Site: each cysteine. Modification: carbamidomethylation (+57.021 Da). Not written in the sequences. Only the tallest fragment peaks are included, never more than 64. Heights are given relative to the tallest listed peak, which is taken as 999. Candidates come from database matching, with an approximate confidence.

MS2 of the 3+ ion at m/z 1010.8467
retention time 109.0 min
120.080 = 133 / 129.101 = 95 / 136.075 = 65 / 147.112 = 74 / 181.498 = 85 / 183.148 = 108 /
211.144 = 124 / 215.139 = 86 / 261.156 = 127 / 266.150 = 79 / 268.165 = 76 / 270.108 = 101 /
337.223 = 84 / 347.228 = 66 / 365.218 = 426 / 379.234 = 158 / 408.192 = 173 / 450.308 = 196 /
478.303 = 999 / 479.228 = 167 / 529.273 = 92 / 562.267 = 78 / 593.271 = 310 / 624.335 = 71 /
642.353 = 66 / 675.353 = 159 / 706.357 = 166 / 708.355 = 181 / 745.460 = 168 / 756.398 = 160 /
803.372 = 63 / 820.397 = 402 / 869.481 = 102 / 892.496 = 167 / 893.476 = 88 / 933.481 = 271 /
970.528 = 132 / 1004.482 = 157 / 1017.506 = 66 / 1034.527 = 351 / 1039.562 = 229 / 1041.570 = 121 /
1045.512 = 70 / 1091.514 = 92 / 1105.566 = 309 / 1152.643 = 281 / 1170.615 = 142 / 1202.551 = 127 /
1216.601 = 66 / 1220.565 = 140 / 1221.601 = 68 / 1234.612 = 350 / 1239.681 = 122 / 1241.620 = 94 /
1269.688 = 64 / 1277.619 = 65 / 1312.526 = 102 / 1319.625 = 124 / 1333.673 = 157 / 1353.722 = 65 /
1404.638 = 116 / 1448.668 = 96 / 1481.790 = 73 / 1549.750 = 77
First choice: IPPAVPGIM(ox)FLSGGQSEVEATLNLNAM(ox)NK - 99%
Modified residues: oxidation on M9 and oxidation on M27; Molecular formula: C132H216N34O43S2; Monoisotopic mass: 3029.5202 Da; Matched intensity: 79%; Backbone bonds with an ion: 22 of 28; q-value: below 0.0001
Ion assignments:
478.303: b5
365.218: internal PPAV
820.397: y7
1034.527: y9
1234.612: y11
593.271: y5
1105.566: y10
1152.643: b11
933.481: y8
1039.562: b10
450.308: a5
408.192: y3
745.460: b8
892.496: b9
479.228: y4
706.357: y6
756.398: y7-CH4SO
675.353: internal PGIM(ox)FL
379.234: b4
1333.673: y12
1170.615: y11-CH4SO
120.080: F immonium
970.528: y9-CH4SO
261.156: y2
211.144: b2
1239.681: b12
1041.570: y10-CH4SO
183.148: a2
869.481: y8-CH4SO
129.101: y1-H2O
529.273: y5-CH4SO
215.139: internal TL
266.150: internal PPA
562.267: internal PGIM(ox)F
1549.750: y14
268.165: internal PAV
147.112: y1
1481.790: b15
642.353: y6-CH4SO
1017.506: y9-NH3
1216.601: y11-H2O
1353.722: b14
803.372: y7-NH3

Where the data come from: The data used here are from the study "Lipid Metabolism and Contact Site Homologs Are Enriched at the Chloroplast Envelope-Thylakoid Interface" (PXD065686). Species sampled: Lathyrus oleraceus. The sample: material: chloroplast membrane fraction; extract: sucrose gradient membrane fraction, in-gel tryptic digest. The digesting enzyme was trypsin. What were the spectra measured on? Orbitrap Eclipse.